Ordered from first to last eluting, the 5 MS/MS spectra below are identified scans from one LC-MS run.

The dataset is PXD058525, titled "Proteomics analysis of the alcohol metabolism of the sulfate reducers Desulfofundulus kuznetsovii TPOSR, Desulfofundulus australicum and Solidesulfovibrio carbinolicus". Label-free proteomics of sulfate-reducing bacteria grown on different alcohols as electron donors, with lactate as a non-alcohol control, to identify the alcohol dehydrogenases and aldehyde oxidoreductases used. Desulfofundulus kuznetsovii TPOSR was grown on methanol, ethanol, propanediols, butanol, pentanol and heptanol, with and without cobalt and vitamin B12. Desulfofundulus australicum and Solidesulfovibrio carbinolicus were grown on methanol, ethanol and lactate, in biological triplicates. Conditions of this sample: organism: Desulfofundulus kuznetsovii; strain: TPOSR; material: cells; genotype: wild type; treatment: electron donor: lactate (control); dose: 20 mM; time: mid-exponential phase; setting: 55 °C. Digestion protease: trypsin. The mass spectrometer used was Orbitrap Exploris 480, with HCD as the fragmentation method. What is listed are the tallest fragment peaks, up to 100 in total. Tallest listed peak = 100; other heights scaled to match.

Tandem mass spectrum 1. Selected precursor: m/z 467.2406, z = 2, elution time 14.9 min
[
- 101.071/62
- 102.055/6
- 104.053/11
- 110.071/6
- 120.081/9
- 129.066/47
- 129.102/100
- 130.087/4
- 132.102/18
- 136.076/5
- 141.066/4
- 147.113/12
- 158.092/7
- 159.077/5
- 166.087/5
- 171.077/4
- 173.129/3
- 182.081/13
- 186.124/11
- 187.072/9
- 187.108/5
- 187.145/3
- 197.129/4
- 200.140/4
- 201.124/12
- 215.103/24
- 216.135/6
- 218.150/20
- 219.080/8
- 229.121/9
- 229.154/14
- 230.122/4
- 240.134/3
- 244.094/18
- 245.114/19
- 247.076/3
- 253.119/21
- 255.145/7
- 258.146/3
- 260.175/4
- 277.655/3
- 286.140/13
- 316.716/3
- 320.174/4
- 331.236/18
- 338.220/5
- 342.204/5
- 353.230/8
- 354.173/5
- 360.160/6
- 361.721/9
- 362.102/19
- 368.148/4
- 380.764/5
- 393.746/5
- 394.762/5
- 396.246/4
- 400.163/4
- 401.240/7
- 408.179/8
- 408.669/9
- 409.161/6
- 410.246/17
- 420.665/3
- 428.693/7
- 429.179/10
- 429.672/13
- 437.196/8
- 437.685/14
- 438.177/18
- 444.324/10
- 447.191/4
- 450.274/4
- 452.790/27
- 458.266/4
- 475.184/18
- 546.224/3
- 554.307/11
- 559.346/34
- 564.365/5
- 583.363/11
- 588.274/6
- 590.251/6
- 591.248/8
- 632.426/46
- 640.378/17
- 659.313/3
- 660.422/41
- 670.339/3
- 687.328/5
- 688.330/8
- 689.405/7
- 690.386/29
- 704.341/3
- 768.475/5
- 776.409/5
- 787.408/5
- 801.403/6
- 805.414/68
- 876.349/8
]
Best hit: GADMDIIAK [very likely]
Modified residues: none
Elemental formula: C39H68N10O14S
Matched intensity: 41%
Cleavages seen: 6 of 8
Marked peaks:
y1	147.113
y2	218.150
y3	331.236
y5	559.346
y6	690.386
y7	805.414
b2	129.066
b3	244.094
y1-H2O	129.102
y1-NH3	130.087
y2-H2O	200.140
y2-NH3	201.124
y7-H2O	787.408
a2	101.071
internal DII	342.204
internal MDI	360.160
internal DMD	362.102
internal DMDI	475.184
Imm-M	104.053

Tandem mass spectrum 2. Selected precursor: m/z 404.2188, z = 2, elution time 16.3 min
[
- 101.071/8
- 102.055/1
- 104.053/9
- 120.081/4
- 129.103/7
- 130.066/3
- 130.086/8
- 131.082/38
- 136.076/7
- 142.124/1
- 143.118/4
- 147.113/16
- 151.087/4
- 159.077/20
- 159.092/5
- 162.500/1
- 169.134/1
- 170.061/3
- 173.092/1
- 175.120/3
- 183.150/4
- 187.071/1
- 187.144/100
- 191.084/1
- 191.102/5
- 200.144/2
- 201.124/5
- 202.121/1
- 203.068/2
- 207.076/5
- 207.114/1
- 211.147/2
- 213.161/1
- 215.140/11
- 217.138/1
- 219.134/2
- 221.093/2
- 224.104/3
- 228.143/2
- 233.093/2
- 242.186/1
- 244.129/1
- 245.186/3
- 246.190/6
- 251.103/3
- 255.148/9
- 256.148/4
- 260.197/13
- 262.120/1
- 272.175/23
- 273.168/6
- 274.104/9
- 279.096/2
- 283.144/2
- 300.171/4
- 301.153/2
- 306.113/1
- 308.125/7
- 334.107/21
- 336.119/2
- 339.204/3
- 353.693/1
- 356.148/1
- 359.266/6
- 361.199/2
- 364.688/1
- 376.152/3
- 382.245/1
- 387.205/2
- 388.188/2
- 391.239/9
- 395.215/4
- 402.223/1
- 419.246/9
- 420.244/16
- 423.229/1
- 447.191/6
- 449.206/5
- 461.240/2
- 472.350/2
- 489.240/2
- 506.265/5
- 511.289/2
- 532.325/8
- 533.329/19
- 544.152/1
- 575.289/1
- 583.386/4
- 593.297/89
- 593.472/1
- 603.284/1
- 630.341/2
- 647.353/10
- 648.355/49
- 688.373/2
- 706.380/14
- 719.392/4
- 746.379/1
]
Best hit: TLSDMIK [very likely]
Modified residues: none
Elemental formula: C34H62N8O12S
Matched intensity: 45%
Cleavages seen: 6 of 6
Marked peaks:
y1	147.113
y2	260.197
y3	391.239
y4	506.265
y5	593.297
y6	706.380
y6++	353.693
b2	215.140
y1-H2O	129.103
y1-NH3	130.086
y2-H2O	242.186
y4-NH3	489.240
y5-H2O	575.289
y6-H2O	688.373
a2	187.144
parent-H2O++	395.215
internal SDM	334.107
internal LSDM	447.191
Imm-M	104.053

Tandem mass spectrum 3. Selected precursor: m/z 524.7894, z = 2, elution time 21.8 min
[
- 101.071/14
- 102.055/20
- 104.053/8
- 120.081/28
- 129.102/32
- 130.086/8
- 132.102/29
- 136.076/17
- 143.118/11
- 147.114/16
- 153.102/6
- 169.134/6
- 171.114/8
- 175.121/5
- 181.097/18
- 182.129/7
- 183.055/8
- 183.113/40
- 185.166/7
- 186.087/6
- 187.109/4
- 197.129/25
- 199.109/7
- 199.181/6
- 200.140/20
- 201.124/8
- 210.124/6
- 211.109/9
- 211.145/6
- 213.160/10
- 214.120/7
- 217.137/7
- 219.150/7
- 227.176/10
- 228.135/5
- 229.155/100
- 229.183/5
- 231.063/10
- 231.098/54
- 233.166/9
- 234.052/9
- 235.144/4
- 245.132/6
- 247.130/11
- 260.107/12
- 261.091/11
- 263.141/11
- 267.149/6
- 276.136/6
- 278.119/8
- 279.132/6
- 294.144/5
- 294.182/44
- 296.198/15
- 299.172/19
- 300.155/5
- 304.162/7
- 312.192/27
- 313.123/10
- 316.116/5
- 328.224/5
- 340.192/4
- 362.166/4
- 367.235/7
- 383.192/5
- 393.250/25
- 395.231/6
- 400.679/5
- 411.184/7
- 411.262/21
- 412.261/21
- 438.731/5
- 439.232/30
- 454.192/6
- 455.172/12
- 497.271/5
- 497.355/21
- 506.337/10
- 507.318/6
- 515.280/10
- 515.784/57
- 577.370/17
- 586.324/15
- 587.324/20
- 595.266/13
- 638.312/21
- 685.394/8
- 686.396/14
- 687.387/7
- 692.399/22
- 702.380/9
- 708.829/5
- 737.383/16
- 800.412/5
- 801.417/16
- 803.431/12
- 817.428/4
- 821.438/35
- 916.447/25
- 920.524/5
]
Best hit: QVEDALVFK [near certain]
Modified residues: none
Elemental formula: C48H77N11O15
Matched intensity: 33%
Cleavages seen: 8 of 8
Marked peaks:
y1	147.114
y2	294.182
y3	393.250
y4	506.337
y5	577.370
y6	692.399
y7	821.438
y8	920.524
b2	228.135
y1-H2O	129.102
y1-NH3	130.086
y7-H2O	803.431
b2-H2O	210.124
b2-NH3	211.109
b4-H2O	454.192
b4-NH3	455.172
b6-H2O	638.312
b7-H2O	737.383
a1	101.071
a2	200.140
parent-H2O++	515.784
internal DAL	300.155
internal EDA	316.116
Imm-E	102.055
Imm-F	120.081

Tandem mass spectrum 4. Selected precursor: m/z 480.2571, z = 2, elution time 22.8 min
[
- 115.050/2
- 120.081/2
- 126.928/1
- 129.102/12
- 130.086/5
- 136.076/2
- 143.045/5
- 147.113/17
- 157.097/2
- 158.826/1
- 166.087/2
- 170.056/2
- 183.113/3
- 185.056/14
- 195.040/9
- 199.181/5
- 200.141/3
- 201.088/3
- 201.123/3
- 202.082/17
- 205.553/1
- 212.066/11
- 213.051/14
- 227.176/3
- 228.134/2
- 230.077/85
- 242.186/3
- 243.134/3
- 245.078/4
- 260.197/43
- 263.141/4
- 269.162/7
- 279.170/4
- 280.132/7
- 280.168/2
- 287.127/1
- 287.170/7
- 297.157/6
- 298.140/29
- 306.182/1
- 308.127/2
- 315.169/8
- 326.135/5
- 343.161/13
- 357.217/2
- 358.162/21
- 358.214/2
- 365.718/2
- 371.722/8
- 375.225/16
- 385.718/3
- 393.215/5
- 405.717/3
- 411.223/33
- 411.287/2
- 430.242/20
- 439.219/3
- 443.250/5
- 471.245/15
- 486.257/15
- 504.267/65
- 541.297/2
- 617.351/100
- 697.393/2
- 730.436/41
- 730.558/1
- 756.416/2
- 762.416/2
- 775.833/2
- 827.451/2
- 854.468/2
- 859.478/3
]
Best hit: DNIIEDIK [very likely]
Modified residues: none
Elemental formula: C41H70N10O16
Matched intensity: 71%
Cleavages seen: 6 of 7
Marked peaks:
y1	147.113
y2	260.197
y3	375.225
y4	504.267
y5	617.351
y6	730.436
y6++	365.718
b2	230.077
b3	343.161
y1-H2O	129.102
y1-NH3	130.086
y2-H2O	242.186
y3-H2O	357.217
y4-H2O	486.257
y7-NH3	827.451
b2-H2O	212.066
b2-NH3	213.051
b3-NH3	326.135
b4-NH3	439.219
a2	202.082
a3	315.169
internal II-CO	199.181
internal NI-CO	200.141
internal II	227.176
internal NI	228.134
internal IE	243.134
internal ED	245.078
internal IED	358.162
internal IIED	471.245

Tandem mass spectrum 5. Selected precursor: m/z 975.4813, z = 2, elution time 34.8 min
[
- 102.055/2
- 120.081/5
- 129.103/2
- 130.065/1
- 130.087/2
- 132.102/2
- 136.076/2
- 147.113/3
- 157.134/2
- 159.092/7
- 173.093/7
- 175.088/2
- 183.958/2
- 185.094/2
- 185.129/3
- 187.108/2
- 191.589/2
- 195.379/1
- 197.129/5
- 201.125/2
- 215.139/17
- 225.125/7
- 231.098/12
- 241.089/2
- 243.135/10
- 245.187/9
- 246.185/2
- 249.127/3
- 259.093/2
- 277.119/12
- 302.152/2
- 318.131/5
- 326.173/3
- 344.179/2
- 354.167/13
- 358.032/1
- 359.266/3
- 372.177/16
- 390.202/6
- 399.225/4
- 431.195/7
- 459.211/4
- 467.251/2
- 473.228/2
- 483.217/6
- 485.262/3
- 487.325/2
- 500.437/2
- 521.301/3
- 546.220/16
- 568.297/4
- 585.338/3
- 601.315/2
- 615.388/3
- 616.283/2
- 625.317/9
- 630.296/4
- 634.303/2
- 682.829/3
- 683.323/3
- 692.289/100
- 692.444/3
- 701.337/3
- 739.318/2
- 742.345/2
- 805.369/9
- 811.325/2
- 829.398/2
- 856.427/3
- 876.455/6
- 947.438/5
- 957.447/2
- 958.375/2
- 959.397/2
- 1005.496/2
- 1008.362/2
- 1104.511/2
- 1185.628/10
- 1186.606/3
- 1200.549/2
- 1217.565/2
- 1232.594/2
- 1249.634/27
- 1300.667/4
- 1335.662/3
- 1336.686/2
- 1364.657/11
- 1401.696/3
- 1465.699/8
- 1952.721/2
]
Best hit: EIELTDPFENM(ox)GAQLVK [near certain]
Modified residues: oxidation on M11
Elemental formula: C85H136N20O30S
Matched intensity: 38%
Cleavages seen: 12 of 16
Marked peaks:
y1	147.113
y2	246.185
y3	359.266
y4	487.325
y6	615.388
y8	876.455
y9	1005.496
y11	1249.634
y11++	625.317
y12	1364.657
y12++	682.829
y13	1465.699
b2	243.135
b3	372.177
b4	485.262
b6	701.337
y1-H2O	129.103
y1-NH3	130.087
y11-CH4SO	1185.628
y11-NH3	1232.594
y13-CH4SO	1401.696
b2-H2O	225.125
b3-H2O	354.167
b4-H2O	467.251
b5-H2O	568.297
b6-H2O	683.323
a1	102.055
a2	215.139
a3	344.179
internal ELTD	459.211
Imm-F	120.081